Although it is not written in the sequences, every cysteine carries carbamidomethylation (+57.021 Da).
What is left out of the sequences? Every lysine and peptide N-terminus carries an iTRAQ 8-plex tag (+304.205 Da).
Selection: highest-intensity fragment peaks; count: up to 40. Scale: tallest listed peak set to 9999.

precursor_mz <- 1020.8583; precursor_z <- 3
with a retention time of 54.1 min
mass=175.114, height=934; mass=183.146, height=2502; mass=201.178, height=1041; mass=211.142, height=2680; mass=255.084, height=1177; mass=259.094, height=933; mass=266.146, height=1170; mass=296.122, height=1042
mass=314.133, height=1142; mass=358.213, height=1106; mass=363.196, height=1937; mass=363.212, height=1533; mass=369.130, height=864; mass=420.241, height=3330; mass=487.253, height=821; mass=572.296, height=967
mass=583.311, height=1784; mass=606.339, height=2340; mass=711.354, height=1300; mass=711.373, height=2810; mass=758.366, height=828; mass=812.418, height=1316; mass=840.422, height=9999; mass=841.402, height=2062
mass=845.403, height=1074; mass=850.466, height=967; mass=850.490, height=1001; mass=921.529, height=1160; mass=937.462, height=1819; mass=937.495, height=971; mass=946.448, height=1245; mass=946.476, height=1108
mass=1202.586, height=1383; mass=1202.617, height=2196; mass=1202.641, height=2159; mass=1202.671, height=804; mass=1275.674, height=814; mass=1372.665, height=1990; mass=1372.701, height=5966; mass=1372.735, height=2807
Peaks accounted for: 572.30 [y4], 758.37 [y5], 845.40 [y6], 946.45 [y7], 1372.67 [y11], 420.24 [b1], 583.31 [b2], 711.35 [b3], 840.42 [b4], 937.46 [b5], 1202.59 [b8], 812.42 [a4], 358.21 [internal-PLF]
Possible identities:
1. DYQEPPPAPLFEPSELTSWSFYR [90%]
Chemical formula: C137[13C]7H202N31[15N]O42 | Intensity explained: 39% | Cleavages seen: 11 of 22 | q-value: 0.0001 | Observed mass: 3059.553 Da

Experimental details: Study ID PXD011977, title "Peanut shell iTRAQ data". Origin (species): Arachis hypogaea. Recorded for this sample: run type: fraction series; material: shell; extract: high-pH reversed-phase peptide fraction; itraq channels: mixed treatment conditions. Protease for the digest: trypsin. Measured on TripleTOF 5600.